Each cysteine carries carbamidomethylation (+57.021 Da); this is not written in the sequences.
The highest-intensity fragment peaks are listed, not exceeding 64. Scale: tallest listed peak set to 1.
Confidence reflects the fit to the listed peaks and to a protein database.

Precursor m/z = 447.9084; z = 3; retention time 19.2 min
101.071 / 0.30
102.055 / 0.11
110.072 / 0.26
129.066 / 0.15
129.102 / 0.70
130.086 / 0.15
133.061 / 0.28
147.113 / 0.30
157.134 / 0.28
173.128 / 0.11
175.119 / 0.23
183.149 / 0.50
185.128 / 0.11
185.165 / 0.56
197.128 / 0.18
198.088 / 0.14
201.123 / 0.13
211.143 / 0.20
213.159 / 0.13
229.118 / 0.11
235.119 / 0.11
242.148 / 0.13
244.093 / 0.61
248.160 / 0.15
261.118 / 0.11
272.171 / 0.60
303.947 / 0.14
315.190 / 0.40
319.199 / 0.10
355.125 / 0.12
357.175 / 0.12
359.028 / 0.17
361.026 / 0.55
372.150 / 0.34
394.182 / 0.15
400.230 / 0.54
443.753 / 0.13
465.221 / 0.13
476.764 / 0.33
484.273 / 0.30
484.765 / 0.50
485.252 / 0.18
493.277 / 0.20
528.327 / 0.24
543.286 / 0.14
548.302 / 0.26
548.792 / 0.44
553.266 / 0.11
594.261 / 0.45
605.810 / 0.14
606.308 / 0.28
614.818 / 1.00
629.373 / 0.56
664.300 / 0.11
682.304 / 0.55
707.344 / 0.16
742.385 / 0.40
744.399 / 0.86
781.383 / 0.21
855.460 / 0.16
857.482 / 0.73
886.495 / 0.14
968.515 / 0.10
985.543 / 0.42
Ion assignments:
- y(1) +R, 175.119
- y(2) +P, 272.171
- y(3) +Q, 400.230
- y(4) +K, 528.327
- y(5) +T, 629.373
- y(5)^2, 315.190
- y(6) +D, 744.399
- y(7) +L, 857.482
- y(8) +Q, 985.543
- y(8)^2, 493.277
- y(10)^2 +N(deam)Q, 614.818
- b(2) +IN(deam), 229.118
- b(3) +Q, 357.175
- y(8)-17, 968.515
- y(8)-18^2, 484.273
- y(8)-17^2, 484.765
- y(9)-18^2, 548.302
- y(9)-17^2, 548.792
- y(10)-18^2, 605.810
- y(10)-17^2, 606.308
- a(2), 201.123
- internal QL, 242.148
- internal N(deam)Q, 244.093
- internal N(deam)QQ, 372.150
- Q immonium, 101.071
Best candidate: IN(deam)QQLDTKQPR (0.98)
Mods: deamidation on N2
Theoretical neutral mass: 1340.7048 Da
Mass error: -1.1 ppm
Backbone bonds with an ion: 10 of 10
Neutral mass: 1340.703 Da
Order not fixed by the main ion series: none

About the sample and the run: Taxon: Mus musculus. Enzymatic digestion was performed using trypsin. For these measurements the instrument was Q Exactive HF and fragmentation was done by HCD.